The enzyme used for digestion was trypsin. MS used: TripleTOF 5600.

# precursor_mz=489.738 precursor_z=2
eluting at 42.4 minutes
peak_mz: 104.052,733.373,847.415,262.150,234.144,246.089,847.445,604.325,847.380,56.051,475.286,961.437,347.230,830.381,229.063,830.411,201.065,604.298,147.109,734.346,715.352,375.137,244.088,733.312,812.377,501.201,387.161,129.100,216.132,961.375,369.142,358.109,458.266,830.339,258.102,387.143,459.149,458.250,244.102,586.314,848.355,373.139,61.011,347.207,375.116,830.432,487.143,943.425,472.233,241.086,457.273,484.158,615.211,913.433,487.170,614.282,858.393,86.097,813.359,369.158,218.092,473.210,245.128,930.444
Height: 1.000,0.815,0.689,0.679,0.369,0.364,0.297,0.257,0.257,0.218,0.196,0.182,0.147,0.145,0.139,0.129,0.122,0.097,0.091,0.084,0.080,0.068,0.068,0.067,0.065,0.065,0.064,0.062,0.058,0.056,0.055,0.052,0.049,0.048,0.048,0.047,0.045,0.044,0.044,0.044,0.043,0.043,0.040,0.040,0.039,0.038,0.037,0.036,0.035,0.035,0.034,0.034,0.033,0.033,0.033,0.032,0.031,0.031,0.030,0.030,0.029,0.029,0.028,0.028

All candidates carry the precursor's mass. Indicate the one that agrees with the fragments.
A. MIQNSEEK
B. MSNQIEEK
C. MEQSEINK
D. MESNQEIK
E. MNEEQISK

Option E. How many b and y ions does each candidate match? 4 for A, 2 for B, 2 for C, 2 for D and 9 for E.

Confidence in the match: 99%
Ion assignments:
mz,ion
86.097,immonium L/I
104.052,immonium M
129.100,y1-H2O
147.109,y1
216.132,y2-H2O
218.092,a2
229.063,b2-NH3
234.144,y2
244.088,internal NE
246.089,b2
347.230,y3
358.109,b3-NH3
373.139,internal NEE
375.137,b3
457.273,y4-H2O
458.266,y4-NH3
475.286,y4
487.143,b4-NH3
501.201,internal NEEQ
586.314,y5-H2O
604.325,y5
615.211,b5-NH3
715.352,y6-H2O
733.373,y6
830.381,y7-NH3
847.415,y7